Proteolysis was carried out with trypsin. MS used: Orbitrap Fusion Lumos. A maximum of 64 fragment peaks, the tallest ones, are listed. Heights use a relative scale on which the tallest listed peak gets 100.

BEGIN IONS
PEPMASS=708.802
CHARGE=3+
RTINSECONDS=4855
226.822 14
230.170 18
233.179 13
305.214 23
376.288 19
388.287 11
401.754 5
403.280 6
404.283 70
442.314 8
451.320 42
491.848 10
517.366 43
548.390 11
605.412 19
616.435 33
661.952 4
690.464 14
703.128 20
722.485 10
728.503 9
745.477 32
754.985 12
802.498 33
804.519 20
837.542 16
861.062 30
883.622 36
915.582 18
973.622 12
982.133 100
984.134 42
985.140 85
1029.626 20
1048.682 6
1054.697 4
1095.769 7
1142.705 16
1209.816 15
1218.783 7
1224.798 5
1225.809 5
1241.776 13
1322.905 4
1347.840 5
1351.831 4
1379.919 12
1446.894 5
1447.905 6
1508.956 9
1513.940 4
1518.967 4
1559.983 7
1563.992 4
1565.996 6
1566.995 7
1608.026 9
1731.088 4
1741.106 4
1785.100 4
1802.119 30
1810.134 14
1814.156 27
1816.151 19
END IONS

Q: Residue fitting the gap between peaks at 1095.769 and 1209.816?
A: A difference of 114.047 is observed; it matches asparagine (N), residue mass 114.043.

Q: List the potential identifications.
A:
1. (+304.21)-VIVEGINLVK(+304.21)K(+304.21)	0.99

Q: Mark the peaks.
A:
| m/z | ion |
|---|---|
| 305.214 | cleaved tag |
| 376.288 | a1 |
| 404.283 | b1 |
| 442.314 | y2^2 |
| 451.320 | y1 |
| 491.848 | y3^2 |
| 517.366 | b2 |
| 548.390 | y4^2 |
| 605.412 | y5^2 |
| 616.435 | b3 |
| 661.952 | y6^2 |
| 690.464 | y7^2 |
| 703.128 | precursor-17^3 |
| 745.477 | b4 |
| 754.985 | y8^2 |
| 802.498 | b5 |
| 804.519 | y9^2 |
| 837.542 | b10^2 |
| 861.062 | y10^2 |
| 883.622 | y2 |
| 915.582 | b6 |
| 1029.626 | b7 |
| 1095.769 | y4 |
| 1142.705 | b8 |
| 1209.816 | y5 |
| 1241.776 | b9 |
| 1322.905 | y6 |
| 1379.919 | y7 |
| 1508.956 | y8 |
| 1608.026 | y9 |

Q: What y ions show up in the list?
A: y1, y2, y3, y4, y5, y6, y7, y8, y9 and y10.

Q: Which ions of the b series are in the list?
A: b1, b2, b3, b4, b5, b6, b7, b8, b9 and b10.